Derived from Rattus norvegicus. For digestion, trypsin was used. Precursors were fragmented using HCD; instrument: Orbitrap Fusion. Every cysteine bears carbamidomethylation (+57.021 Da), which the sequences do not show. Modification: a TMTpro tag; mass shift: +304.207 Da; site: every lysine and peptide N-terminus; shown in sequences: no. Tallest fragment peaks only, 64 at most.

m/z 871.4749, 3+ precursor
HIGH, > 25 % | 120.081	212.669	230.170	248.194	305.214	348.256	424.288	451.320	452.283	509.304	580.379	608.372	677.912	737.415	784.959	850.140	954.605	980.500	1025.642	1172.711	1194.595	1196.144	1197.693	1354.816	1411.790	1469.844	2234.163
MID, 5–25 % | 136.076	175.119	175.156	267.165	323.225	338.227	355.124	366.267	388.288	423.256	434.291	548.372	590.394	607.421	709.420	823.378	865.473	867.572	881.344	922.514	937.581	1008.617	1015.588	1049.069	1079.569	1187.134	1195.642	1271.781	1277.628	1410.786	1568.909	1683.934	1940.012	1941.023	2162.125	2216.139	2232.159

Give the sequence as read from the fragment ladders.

The precursor's neutral mass is 2611.403 Da, given m/z 871.4749 and charge 3+.

y ladder from the C-terminus, baseline water + proton = 19.018:
y1 451.320: +432.302 = K(+304.21)
y2 607.421: +156.101 = R
y4 867.572: +260.151 = a gap that may be F + L/I (this step gives no order)
y5 954.605: +87.033 = S
y6 1025.642: +71.037 = A
y7 1172.711: +147.069 = F
y8 1271.781: +99.070 = V
The last y ion falls 1340.63 short of MH+, which corresponds to a gap, left open

With a proton (1.007) as the starting point, the b ladder from the N-terminus reads:
b1 452.283: +451.276 = F with the terminal +304.21
b2 509.304: +57.021 = G
b3 608.372: +99.068 = V
b4 737.415: +129.043 = E
b5 865.473: +128.058 = Q
b6 980.500: +115.027 = D
b7 1079.569: +99.069 = V
b8 1194.595: +115.026 = D

Across the two ladders, b 1194.595 to the complement of y 1271.781: 147.04 = M(+15.99)

The steps fix FGVEQDVDM[+15.9949]VFAS(260.151 Da)RK, where a mass stands for residues that they leave open.

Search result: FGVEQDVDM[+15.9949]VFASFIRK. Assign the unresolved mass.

The gap of 260.151 is FI, calculated 260.152.
The whole peptide comes to 2611.397 Da, against 2611.403 measured.

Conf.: 0.99
Marked peaks:
608.372 → b3
451.320 → y1
452.283 → b1
980.500 → b6
737.415 → b4
305.214 → cleaved tag
509.304 → b2
1354.816 → y9-CH4SO
1172.711 → y7
424.288 → a1
1194.595 → b8
120.081 → immonium F
1025.642 → y6
850.140 → precursor-CH4SO 3+
1469.844 → y10-CH4SO
580.379 → a3
954.605 → y5
1568.909 → y11-CH4SO
865.473 → b5
1271.781 → y8
590.394 → y2-NH3
1079.569 → b7
1683.934 → y12-CH4SO
434.291 → y4 2+
867.572 → y4
1277.628 → b9-CH4SO
709.420 → a4
937.581 → y5-NH3
1008.617 → y6-NH3
607.421 → y2